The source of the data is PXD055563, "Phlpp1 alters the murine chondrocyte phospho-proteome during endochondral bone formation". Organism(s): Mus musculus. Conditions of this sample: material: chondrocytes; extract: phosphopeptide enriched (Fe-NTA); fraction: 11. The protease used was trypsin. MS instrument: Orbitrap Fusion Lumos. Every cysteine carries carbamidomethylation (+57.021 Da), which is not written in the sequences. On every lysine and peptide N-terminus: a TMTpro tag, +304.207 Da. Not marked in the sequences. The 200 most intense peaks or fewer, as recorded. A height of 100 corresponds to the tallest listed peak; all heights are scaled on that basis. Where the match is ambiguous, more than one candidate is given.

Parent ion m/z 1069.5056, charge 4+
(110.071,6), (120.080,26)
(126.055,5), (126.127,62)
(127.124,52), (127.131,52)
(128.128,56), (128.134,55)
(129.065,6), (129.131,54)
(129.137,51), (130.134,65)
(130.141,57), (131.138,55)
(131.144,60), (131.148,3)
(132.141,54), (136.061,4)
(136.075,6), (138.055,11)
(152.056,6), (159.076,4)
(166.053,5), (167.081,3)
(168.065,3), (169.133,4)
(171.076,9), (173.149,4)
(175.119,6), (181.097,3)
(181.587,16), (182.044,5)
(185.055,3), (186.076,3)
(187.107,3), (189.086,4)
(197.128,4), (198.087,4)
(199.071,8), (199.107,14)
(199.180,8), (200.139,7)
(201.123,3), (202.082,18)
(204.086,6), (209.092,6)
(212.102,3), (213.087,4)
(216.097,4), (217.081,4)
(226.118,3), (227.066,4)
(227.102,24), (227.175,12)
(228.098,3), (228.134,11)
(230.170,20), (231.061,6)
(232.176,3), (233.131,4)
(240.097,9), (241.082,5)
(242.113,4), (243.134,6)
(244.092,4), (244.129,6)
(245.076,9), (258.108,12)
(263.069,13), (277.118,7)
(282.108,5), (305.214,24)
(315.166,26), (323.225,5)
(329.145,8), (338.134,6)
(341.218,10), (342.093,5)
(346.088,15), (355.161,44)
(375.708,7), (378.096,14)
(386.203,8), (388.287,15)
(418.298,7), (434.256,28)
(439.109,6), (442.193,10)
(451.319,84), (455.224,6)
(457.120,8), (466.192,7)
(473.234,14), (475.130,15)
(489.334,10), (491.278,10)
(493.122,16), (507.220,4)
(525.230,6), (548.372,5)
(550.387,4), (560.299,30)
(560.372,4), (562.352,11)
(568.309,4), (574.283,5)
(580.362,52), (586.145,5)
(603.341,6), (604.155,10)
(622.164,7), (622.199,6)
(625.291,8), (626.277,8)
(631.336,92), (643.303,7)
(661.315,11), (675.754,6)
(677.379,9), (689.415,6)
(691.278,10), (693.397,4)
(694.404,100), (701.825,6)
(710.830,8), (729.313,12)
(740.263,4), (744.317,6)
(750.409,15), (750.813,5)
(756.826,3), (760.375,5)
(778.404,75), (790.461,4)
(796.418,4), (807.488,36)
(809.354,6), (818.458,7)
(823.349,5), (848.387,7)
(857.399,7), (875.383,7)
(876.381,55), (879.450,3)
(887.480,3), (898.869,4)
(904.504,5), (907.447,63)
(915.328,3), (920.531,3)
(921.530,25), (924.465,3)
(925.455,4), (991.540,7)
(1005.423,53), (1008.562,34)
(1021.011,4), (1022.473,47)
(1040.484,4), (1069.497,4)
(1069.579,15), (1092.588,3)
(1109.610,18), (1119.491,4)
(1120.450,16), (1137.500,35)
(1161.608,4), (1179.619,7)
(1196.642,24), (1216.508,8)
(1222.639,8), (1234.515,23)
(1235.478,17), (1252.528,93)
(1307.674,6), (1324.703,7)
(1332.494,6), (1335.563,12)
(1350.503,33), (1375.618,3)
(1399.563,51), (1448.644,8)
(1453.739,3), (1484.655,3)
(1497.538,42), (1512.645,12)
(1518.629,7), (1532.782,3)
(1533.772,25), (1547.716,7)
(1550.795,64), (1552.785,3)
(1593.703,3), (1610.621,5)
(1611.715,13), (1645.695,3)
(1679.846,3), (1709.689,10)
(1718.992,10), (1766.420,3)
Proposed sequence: EGS[Phospho]AFEDDDM[Oxidation]LVSTSASNLLLEPEQSTSNLNEK - very strong
Modified residues: phosphorylation on S3 and oxidation on M10 | Molecular formula: C164[13C]14H287N40[15N]4O72PS | Calculated mass: 4273.9958 Da | Mass error: -0.6 ppm | Matched intensity: 79% | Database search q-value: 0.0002 | Species: Mus musculus | Observed mass: 4273.993 Da | Residues the ladder does not order: S3-A4, S13-L21
Peaks accounted for:
mz,ion
451.319,y1
580.362,y2
694.404,y3
807.488,y4
921.530,y5
1008.562,y6
1109.610,y7
1196.642,y8
1324.703,y9
1453.739,y10
1550.795,y11
1679.846,y12
434.256,b1
491.278,b2
729.313,b4
876.381,b5
1005.423,b6
1120.450,b7
1235.478,b8
1350.503,b9
1497.538,b10
1610.621,b11
1709.689,b12
562.352,y2-H2O
677.379,y3-NH3
790.461,y4-NH3
904.504,y5-NH3
991.540,y6-NH3
1092.588,y7-NH3
1179.619,y8-NH3
1307.674,y9-NH3
1532.782,y11-H2O
1533.772,y11-NH3
560.299,b3-H3PO4
631.336,b4-H3PO4
778.404,b5-H3PO4
907.447,b6-H3PO4
1022.473,b7-H3PO4
1137.500,b8-H3PO4
1252.528,b9-H3PO4
1332.494,b9-H2O
1399.563,b10-H3PO4
1512.645,b11-H3PO4
1611.715,b12-H3PO4
1645.695,b12-CH4SO
848.387,a5
1069.497,p++++
159.076,internal SA
171.076,internal ST-H2O
187.107,internal VS
189.086,internal ST
198.087,internal QS-H2O
199.107,internal EP-CO
199.180,internal LL-CO
200.139,internal NL-CO
202.082,internal SN
209.092,internal EP-H2O
216.097,internal QS
217.081,internal ED-CO
227.066,internal ED-H2O
227.102,internal EP
227.175,internal LL
228.134,internal NL
231.061,internal DD
240.097,internal EQ-H2O
243.134,internal LE
244.092,internal NE
245.076,internal ED
258.108,internal EQ
263.069,internal DM[Oxidation]
277.118,internal FE
315.166,internal SNL
341.218,internal NLL
346.088,internal DDD
355.161,internal PEQ
378.096,internal DDM[Oxidation]
386.203,internal ASNL
442.193,internal PEQS
475.130,internal EDDD
493.122,internal DDDM[Oxidation]
120.080,immonium F
305.214,tag ion
126.127,reporter
127.124,reporter
127.131,reporter
128.128,reporter
128.134,reporter
129.131,reporter
129.137,reporter
130.134,reporter
130.141,reporter
131.138,reporter
131.144,reporter
131.148,reporter
132.141,reporter